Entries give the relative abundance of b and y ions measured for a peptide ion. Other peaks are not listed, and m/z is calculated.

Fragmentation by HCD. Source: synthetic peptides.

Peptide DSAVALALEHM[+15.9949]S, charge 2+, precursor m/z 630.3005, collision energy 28
1. 106.050|2 (y1)
2. 203.066|8 (b2)
3. 253.085|7 (y2)
4. 274.103|69 (b3)
5. 373.172|42 (b4)
6. 390.144|30 (y3)
7. 408.700|2 (y7^2)
8. 444.209|34 (b5)
9. 493.752|3 (y9^2)
10. 519.187|19 (y4)
11. 529.271|4 (y10^2)
12. 557.293|14 (b6)
13. 628.330|11 (b7)
14. 632.271|36 (y5)
15. 703.308|61 (y6)
16. 741.414|2 (b8)
17. 816.392|49 (y7)
18. 870.457|2 (b9)
19. 887.429|100 (y8)
20. 986.498|21 (y9)
21. 1007.516|2 (b10)
22. 1057.535|5 (y10)

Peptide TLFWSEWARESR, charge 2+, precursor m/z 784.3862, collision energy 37
1. 175.119|33 (y1)
2. 215.139|100 (b2)
3. 262.151|81 (y2)
4. 362.207|25 (b3)
5. 391.194|10 (y3)
6. 402.709|22 (y6^2)
7. 467.230|3 (y7^2)
8. 510.746|6 (y8^2)
9. 547.295|3 (y4)
10. 548.287|5 (b4)
11. 603.786|16 (y9^2)
12. 618.332|4 (y5)
13. 635.319|2 (b5)
14. 677.320|28 (y10^2)
15. 733.862|12 (y11^2)
16. 764.361|1 (b6)
17. 804.411|10 (y6)
18. 933.454|5 (y7)
19. 1020.486|14 (y8)
20. 1021.478|5 (b8)
21. 1177.579|8 (b9)
22. 1206.565|9 (y9)
23. 1306.621|10 (b10)
24. 1353.633|5 (y10)
25. 1393.654|3 (b11)

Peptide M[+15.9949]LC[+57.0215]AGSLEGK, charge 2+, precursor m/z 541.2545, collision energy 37
1. 147.113|24 (y1)
2. 204.134|100 (y2)
3. 261.127|29 (b2)
4. 333.177|48 (y3)
5. 421.157|33 (b3)
6. 446.261|26 (y4)
7. 533.293|25 (y5)
8. 590.314|74 (y6)
9. 661.352|76 (y7)
10. 821.382|89 (y8)
11. 934.466|14 (y9)

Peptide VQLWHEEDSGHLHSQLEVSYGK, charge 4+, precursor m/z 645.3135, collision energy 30
1. 147.113|11 (y1)
2. 204.134|24 (y2)
3. 228.134|60 (b2)
4. 341.218|7 (b3)
5. 367.198|15 (y3)
6. 398.216|2 (y7^2)
7. 454.230|20 (y4)
8. 514.595|3 (y14^3)
9. 553.298|21 (y5)
10. 574.291|19 (y10^2)
11. 595.276|3 (b15^3)
12. 630.833|7 (y11^2)
13. 632.971|3 (b16^3)
14. 675.985|8 (b17^3)
15. 682.341|15 (y6)
16. 684.652|82 (y18^3)
17. 699.362|7 (y12^2)
18. 727.873|3 (y13^2)
19. 746.679|44 (y19^3)
20. 771.389|24 (y14^2)
21. 784.373|100 (y20^3)
22. 795.425|19 (y7)
23. 827.059|18 (y21^3)
24. 828.902|7 (y15^2)
25. 892.411|3 (b15^2)
26. 893.424|16 (y16^2)
27. 923.483|4 (y8)
28. 948.953|12 (b16^2)
29. 957.945|34 (y17^2)
30. 1010.515|22 (y9)
31. 1013.474|8 (b17^2)
32. 1026.474|27 (y18^2)
33. 1037.469|3 (b8)
34. 1119.514|5 (y19^2)
35. 1147.574|14 (y10)

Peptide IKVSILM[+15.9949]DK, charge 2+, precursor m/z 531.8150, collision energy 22
1. 147.113|2 (y1)
2. 242.186|49 (b2)
3. 262.140|2 (y2)
4. 341.255|14 (b3)
5. 409.175|4 (y3)
6. 428.287|2 (b4)
7. 475.273|32 (y8^2)
8. 522.259|10 (y4)
9. 541.371|4 (b5)
10. 635.343|5 (y5)
11. 654.455|2 (b6)
12. 722.375|38 (y6)
13. 821.444|100 (y7)
14. 916.517|3 (b8)
15. 949.539|2 (y8)

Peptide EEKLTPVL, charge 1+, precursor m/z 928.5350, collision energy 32
1. 231.170|6 (y2)
2. 259.092|6 (b2)
3. 328.223|42 (y3)
4. 387.187|22 (b3)
5. 429.271|33 (y4)
6. 500.271|73 (b4)
7. 601.319|100 (b5)
8. 670.450|10 (y6)
9. 698.372|4 (b6)
10. 797.440|13 (b7)

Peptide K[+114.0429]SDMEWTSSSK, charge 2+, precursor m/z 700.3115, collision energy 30
1. 147.113|17 (y1)
2. 234.145|20 (y2)
3. 321.177|25 (y3)
4. 330.177|19 (b2)
5. 408.209|42 (y4)
6. 445.204|14 (b3)
7. 509.257|55 (y5)
8. 576.245|10 (b4)
9. 695.336|52 (y6)
10. 705.287|20 (b5)
11. 824.378|42 (y7)
12. 891.367|16 (b6)
13. 955.419|40 (y8)
14. 992.414|7 (b7)
15. 1070.446|100 (y9)
16. 1079.446|3 (b8)
17. 1157.478|80 (y10)
18. 1166.478|3 (b9)
19. 1253.510|3 (b10)

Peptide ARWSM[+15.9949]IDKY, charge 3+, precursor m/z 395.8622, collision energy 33
1. 182.081|51 (y1)
2. 228.146|44 (b2)
3. 269.647|11 (y4^2)
4. 310.176|61 (y2)
5. 414.225|18 (b3)
6. 425.203|51 (y3)
7. 501.257|100 (b4)
8. 538.287|30 (y4)
9. 648.292|27 (b5)
10. 685.323|4 (y5)
11. 876.403|3 (b7)

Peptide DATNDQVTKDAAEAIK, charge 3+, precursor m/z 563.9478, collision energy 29
1. 147.113|14 (y1)
2. 187.071|42 (b2)
3. 288.119|10 (b3)
4. 423.240|6 (y8^2)
5. 473.764|25 (y9^2)
6. 517.189|3 (b5)
7. 523.298|18 (y10^2)
8. 587.327|15 (y11^2)
9. 644.841|44 (y12^2)
10. 645.247|3 (b6)
11. 701.862|65 (y13^2)
12. 752.386|100 (y14^2)
13. 845.473|34 (y8)
14. 946.520|66 (y9)
15. 1045.589|20 (y10)
16. 1173.647|2 (y11)
17. 1288.674|2 (y12)